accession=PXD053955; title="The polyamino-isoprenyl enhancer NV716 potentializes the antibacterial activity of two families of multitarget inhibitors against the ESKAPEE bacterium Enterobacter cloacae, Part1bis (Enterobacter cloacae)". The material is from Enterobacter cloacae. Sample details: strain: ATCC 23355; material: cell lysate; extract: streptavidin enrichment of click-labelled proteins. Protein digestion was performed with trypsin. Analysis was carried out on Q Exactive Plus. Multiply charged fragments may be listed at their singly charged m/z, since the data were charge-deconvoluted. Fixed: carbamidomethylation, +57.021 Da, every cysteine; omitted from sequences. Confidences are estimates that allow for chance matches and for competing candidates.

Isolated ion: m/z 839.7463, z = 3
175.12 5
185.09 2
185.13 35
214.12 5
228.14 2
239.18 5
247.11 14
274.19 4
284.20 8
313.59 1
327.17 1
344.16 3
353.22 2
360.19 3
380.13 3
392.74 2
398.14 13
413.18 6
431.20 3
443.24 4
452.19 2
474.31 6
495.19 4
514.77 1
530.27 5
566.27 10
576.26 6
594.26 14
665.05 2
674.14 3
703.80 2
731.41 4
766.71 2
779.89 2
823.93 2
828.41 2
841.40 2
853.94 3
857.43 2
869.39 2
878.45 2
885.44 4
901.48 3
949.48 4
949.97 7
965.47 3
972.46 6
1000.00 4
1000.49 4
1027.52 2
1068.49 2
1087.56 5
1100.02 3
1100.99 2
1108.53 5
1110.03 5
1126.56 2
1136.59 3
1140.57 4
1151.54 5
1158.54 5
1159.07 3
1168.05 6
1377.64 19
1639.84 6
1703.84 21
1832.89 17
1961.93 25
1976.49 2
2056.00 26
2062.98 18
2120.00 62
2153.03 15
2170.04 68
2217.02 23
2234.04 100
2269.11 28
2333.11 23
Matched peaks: 175.12 = y1 +R; 274.19 = y2 +V; 474.31 = y4 +LS; 731.41 = y6 +QE; 878.45 = y7 +M(+15.99); 965.47 = y8 +S; 1151.54 = y10 +GE; 1377.64 = y12 +PE; 1703.84 = y15 +GRI; 1832.89 = y16 +E; 1961.93 = y17 +E; 2062.98 = y18 +T; 2120.00 = y19 +G; 2234.04 = y20 +N; 2333.11 = y21 +V; 185.13 = b2 +AL; 284.20 = b3 +V; 1027.52 = b10; 901.48 = y8-CH4SO; 1639.84 = y15-CH4SO; 972.46 = y17-H2O++; 2056.00 = y19-CH4SO; 2170.04 = y20-CH4SO; 2217.02 = y20-NH3; 1108.53 = y20-H2O++; 2269.11 = y21-CH4SO; 1158.54 = y21-NH3++; 214.12 = internal VN
Proposed peptides:
- ALVNGTEEGRIPEGESM(+15.99)QELSVR: firm, 99%
Modifications: oxidation on M17
Molecular formula: C103H173N31O40S
Calculated monoisotopic mass: 2516.2177 Da
Error: -0.2 ppm
Backbone bonds with an ion: 16 of 22
Species: Enterobacter cloacae